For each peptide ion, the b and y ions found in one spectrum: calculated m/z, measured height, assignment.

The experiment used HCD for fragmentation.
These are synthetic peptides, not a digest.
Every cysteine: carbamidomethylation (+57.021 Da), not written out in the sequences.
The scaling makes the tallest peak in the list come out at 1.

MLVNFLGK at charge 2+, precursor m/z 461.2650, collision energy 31
147.113;0.03 <y1>, 204.134;0.17 <y2>
245.132;0.32 <b2>, 317.218;0.16 <y3>
344.200;0.02 <b3>, 395.745;0.01 <y7++>
458.243;0.01 <b4>, 464.287;0.13 <y4>
578.330;0.31 <y5>, 605.312;0.01 <b5>
677.398;1.00 <y6>, 790.482;0.43 <y7>

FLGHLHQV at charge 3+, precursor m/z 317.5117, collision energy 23
118.086;0.08 <y1>, 246.145;0.11 <y2>
261.160;0.07 <b2>, 317.177;0.41 <y5++>
318.181;0.03 <b3>, 345.688;0.66 <y6++>
353.195;0.20 <b6++>, 383.204;0.10 <y3>
402.230;1.00 <y7++>, 417.224;0.11 <b7++>
455.240;0.02 <b4>, 496.288;0.13 <y4>
568.324;0.04 <b5>, 633.347;0.05 <y5>
690.368;0.11 <y6>, 705.383;0.10 <b6>

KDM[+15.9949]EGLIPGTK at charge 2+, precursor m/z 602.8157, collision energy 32
147.113;0.08 <y1>, 244.129;0.04 <b2>
248.160;0.08 <y2>, 305.182;0.08 <y3>
391.165;0.01 <b3>, 402.235;1.00 <y4>
481.255;0.01 <y9++>, 515.319;0.06 <y5>
520.207;0.02 <b4>, 577.229;0.01 <b5>
628.403;0.01 <y6>, 685.424;0.07 <y7>
690.313;0.09 <b6>, 803.397;0.26 <b7>
814.467;0.04 <y8>, 900.450;0.01 <b8>
957.471;0.02 <b9>, 961.502;0.03 <y9>
1058.519;0.02 <b10>, 1076.529;0.07 <y10>

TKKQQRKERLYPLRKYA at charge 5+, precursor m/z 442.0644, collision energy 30
230.150;0.29 <b2>, 253.118;0.14 <y2>
374.229;0.07 <y6++>, 381.213;0.06 <y3>
385.735;0.06 <b6++>, 393.905;0.10 <y9+++>
395.239;0.07 <b9+++>, 436.919;0.04 <y10+++>
449.783;0.04 <b7++>, 479.617;0.06 <y11+++>
487.288;0.34 <b11+++>, 512.303;0.15 <y8++>
514.304;0.14 <b8++>, 537.314;0.10 <y4>
574.337;0.17 <y13+++>, 609.367;0.06 <b14+++>
617.023;1.00 <y14+++>, 659.722;0.59 <y15+++>
747.451;0.12 <y6>

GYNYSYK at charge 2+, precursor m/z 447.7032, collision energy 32
147.113;0.25 <y1>, 221.092;0.20 <b2>
310.176;0.40 <y2>, 335.135;0.04 <b3>
397.208;0.52 <y3>, 560.271;0.34 <y4>
674.314;1.00 <y5>, 837.378;0.01 <y6>

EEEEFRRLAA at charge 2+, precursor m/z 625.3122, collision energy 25
161.092;0.10 <y2>, 259.092;0.09 <b2>
367.227;0.38 <y6++>, 430.277;0.09 <y4>
431.748;0.40 <y7++>, 488.728;0.16 <b7++>
496.270;1.00 <y8++>, 545.270;0.08 <b8++>
560.791;0.78 <y9++>, 580.788;0.39 <b9++>
820.347;0.05 <b6>

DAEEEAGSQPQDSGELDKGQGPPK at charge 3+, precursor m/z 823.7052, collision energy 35
147.113;0.01 <y1>, 187.071;0.45 <b2>
244.166;0.10 <y2>, 316.114;0.28 <b3>
341.218;0.25 <y3>, 398.240;0.20 <y4>
445.157;0.15 <b4>, 526.298;0.03 <y5>
574.199;0.07 <b5>, 583.320;0.18 <y6>
606.815;0.06 <y12++>, 645.236;0.03 <b6>
664.328;0.06 <y13++>, 711.415;0.20 <y7>
728.357;0.06 <y14++>, 776.884;1.00 <y15++>
826.442;0.12 <y8>, 840.913;0.02 <y16++>
884.429;0.06 <y17++>, 912.940;0.11 <y18++>
939.526;0.10 <y9>, 948.458;0.12 <y19++>
1012.980;0.03 <y20++>, 1068.568;0.03 <y10>
1077.501;0.03 <y21++>, 1125.590;0.10 <y11>
1212.622;0.17 <y12>, 1327.649;0.14 <y13>
1455.707;0.02 <y14>, 1552.760;0.21 <y15>

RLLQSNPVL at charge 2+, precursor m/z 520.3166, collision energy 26
132.102;0.03 <y1>, 231.170;0.01 <y2>
256.171;0.03 <b4++>, 270.192;0.01 <b2>
299.687;0.01 <b5++>, 328.223;0.09 <y3>
356.709;0.20 <b6++>, 383.277;0.02 <b3>
405.235;0.20 <b7++>, 442.266;0.01 <y4>
454.769;0.02 <b8++>, 511.335;0.06 <b4>
598.367;0.03 <b5>, 712.410;1.00 <b6>
908.531;0.07 <b8>

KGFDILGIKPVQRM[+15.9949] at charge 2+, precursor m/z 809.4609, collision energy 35
166.053;0.15 <y1>, 186.124;0.13 <b2>
322.154;0.05 <y2>, 333.192;0.38 <b3>
448.219;1.00 <b4>, 450.213;0.07 <y3>
529.313;0.04 <y9++>, 561.303;0.64 <b5>
585.855;0.05 <y10++>, 643.368;0.09 <y11++>
646.334;0.52 <y5>, 674.387;0.38 <b6>
716.903;0.05 <y12++>, 726.938;0.10 <b13++>
731.409;0.22 <b7>, 745.413;0.09 <y13++>
774.429;0.38 <y6>, 844.493;0.35 <b8>
887.513;0.13 <y7>, 944.535;0.69 <y8>
972.588;0.14 <b9>, 1057.619;0.35 <y9>
1170.703;0.10 <y10>, 1285.730;0.04 <y11>

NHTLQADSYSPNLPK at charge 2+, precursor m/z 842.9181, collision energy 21
244.166;0.65 <y2>, 252.109;1.00 <b2>
353.157;0.22 <b3>, 466.241;0.31 <b4>
568.345;0.26 <y5>, 594.299;0.28 <b5>
665.337;0.22 <b6>, 785.897;0.15 <y14++>
905.473;0.25 <y8>, 1020.500;0.20 <y9>
1091.537;0.27 <y10>, 1117.491;0.17 <b10>
1219.595;0.42 <y11>, 1332.679;0.28 <y12>
1433.727;0.55 <y13>, 1441.671;0.46 <b13>